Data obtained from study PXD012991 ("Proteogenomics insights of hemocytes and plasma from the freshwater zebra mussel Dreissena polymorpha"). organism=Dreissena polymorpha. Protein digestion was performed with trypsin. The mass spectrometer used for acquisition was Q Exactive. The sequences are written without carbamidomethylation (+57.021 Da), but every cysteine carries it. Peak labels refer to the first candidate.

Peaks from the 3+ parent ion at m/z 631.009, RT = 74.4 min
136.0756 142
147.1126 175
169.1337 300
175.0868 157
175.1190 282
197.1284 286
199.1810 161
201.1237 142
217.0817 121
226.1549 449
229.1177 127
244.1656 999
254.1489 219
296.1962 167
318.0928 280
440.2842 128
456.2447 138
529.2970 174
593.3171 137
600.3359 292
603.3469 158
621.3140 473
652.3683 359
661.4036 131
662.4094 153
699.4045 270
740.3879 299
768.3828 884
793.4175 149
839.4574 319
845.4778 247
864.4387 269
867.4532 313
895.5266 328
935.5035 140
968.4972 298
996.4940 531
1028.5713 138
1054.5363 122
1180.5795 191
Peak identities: 147.1126 is y1 +K, 244.1656 is y2 +P, 529.2970 is y5 +GLD, 600.3359 is y6 +A, 699.4045 is y7 +V, 895.5266 is y9 +PV, 621.3140 is b5, 768.3828 is b6 +F, 867.4532 is b7 +V, 996.4940 is b8 +E, 226.1549 is y2-H2O, 864.4387 is b16-NH3²⁺, 593.3171 is a5, 740.3879 is a6, 839.4574 is a7, 968.4972 is a8, 169.1337 is PV-CO internal, 197.1284 is PV internal, 201.1237 is VE-CO internal, 229.1177 is VE internal, 296.1962 is PVV internal, 136.0756 is imm Y
Plausible peptides:
1. RFGPYFVEPVVAGLDPK	99%
PTMs: none; Elemental formula: C91H135N21O23; Monoisotopic mass: 1890.0040 Da; Matched intensity: 69%; Bond coverage: 9 of 16; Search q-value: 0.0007; Species: Dreissena polymorpha; Measured neutral mass: 1890.005 Da